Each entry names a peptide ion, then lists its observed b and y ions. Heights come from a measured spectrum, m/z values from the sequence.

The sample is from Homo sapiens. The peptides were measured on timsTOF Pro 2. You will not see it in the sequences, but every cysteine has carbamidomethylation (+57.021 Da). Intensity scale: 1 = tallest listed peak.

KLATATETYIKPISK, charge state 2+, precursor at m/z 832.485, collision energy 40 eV
313.223[0.05] b3
414.271[0.10] b4
444.282[1.00] y4
485.308[0.10] b5
572.377[0.92] y5
586.356[0.14] b6
685.461[0.26] y6
715.398[0.22] b7
816.446[0.21] b8
848.524[0.10] y7
949.572[0.09] y8
979.509[0.06] b9
1078.614[0.04] y9
1092.594[0.23] b10
1179.662[0.23] y10
1220.688[0.10] b11
1250.699[0.20] y11
1351.747[0.10] y12
1422.784[0.10] y13
1430.825[0.04] b13
1535.868[0.11] y14

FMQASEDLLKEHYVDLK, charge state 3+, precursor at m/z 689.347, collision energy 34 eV
260.197[1.00] y2
279.116[0.29] b2
375.224[0.44] y3
387.711[0.21] y6(2+)
407.175[0.40] b3
474.292[0.56] y4
478.212[0.39] b4
516.280[0.33] y8(2+)
565.244[0.24] b5
572.822[0.46] y9(2+)
629.364[0.61] y10(2+)
637.356[0.58] y5
686.877[0.36] y11(2+)
715.343[0.14] b12(2+)
751.398[0.27] y12(2+)
774.414[0.40] y6
794.914[0.55] y13(2+)
809.313[0.05] b7
830.433[0.49] y14(2+)
846.409[0.35] b14(2+)
894.462[0.75] y15(2+)
903.457[0.25] y7
903.922[0.26] b15(2+)
959.983[0.10] y16(2+)
960.464[0.35] b16(2+)
1031.552[0.33] y8
1035.482[0.21] b9
1144.636[0.21] y9
1257.720[0.13] y10
1292.619[0.05] b11
1372.747[0.24] y11
1429.678[0.11] b12
1501.790[0.05] y12
1588.822[0.14] y13
1659.859[0.26] y14

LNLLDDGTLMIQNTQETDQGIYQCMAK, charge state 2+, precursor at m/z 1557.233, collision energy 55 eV
454.302[0.71] b4
509.221[0.37] y4
684.356[0.37] b6
800.343[0.51] y6
955.509[1.00] b9
970.448[0.81] y8
1098.507[0.19] y9
1213.534[0.39] y10
1327.693[0.22] b12
1443.624[0.17] y12

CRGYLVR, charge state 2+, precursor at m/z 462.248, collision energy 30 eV
274.187[0.39] y2
317.139[0.45] b2
374.160[0.32] b3
387.271[0.49] y3
537.224[0.18] b4
550.335[0.55] y4
607.356[0.99] y5
650.308[1.00] b5
749.376[0.07] b6

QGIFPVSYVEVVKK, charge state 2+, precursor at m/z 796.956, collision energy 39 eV
275.208[0.56] y2
299.171[0.53] b3
374.276[1.00] y3
543.293[0.47] b5
602.387[0.62] y5
701.456[0.32] y6
951.551[0.35] y8
991.525[0.43] b9
1050.619[0.14] y9
1147.672[0.54] y10
1294.741[0.76] y11
1464.846[0.33] y13

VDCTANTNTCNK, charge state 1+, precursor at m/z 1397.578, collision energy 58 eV
522.234[0.85] y4
737.325[1.00] y6
922.405[0.62] y8
1023.452[0.38] y9
1183.483[0.39] y10

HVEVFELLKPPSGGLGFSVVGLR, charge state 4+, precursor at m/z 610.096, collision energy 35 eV
345.224[0.62] y3
444.293[1.00] y4
543.361[0.60] y5
630.393[0.69] y6
741.357[0.22] b6
777.462[0.75] y7
834.483[0.75] y8
854.441[0.18] b7

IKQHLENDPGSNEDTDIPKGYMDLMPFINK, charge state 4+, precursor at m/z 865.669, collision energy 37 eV
309.684[0.83] y5(2+)
374.240[0.49] y3
432.240[0.33] b7(2+)
489.754[0.86] b8(2+)
507.304[0.72] b4
521.308[0.47] y4
566.791[0.74] b10(2+)
610.307[0.79] b11(2+)
618.361[0.65] y5
620.388[0.82] b5
731.850[1.00] b13(2+)
749.401[0.17] y6
749.430[0.32] b6
777.396[0.36] y13(2+)
833.938[0.69] y14(2+)
862.486[0.14] y7
863.473[0.15] b7
897.400[0.60] b16(2+)
941.976[0.53] y16(2+)
977.512[0.56] y8
978.500[0.38] b8
999.489[0.49] y17(2+)
1075.553[0.32] b9
1108.553[0.18] y9
1121.032[0.79] y19(2+)
1176.559[0.14] b21(2+)
1193.059[0.32] y21(2+)
1219.607[0.14] b11
1241.585[0.44] y22(2+)
1242.079[0.71] b22(2+)
1356.135[0.43] b24(2+)

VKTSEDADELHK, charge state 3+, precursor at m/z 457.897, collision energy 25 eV
284.172[0.70] y2
397.256[0.45] y3
414.198[0.49] y7(2+)
478.720[0.31] y8(2+)
522.236[0.48] y9(2+)
526.298[0.24] y4
572.759[1.00] y10(2+)
641.325[0.61] y5
660.320[0.40] b6
712.362[0.22] y6
827.389[0.24] y7

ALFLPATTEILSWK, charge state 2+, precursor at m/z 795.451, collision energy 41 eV
185.128[0.37] b2
332.197[1.00] b3
333.192[0.15] y2
420.224[0.23] y3
445.281[0.36] b4
533.308[0.14] y4
542.334[0.04] b5
646.392[0.04] y5
775.435[0.15] y6
815.466[0.09] b8
876.483[0.28] y7
977.530[0.10] y8
1048.567[0.08] y9
1145.620[0.76] y10
1258.704[0.04] y11
1405.773[0.15] y12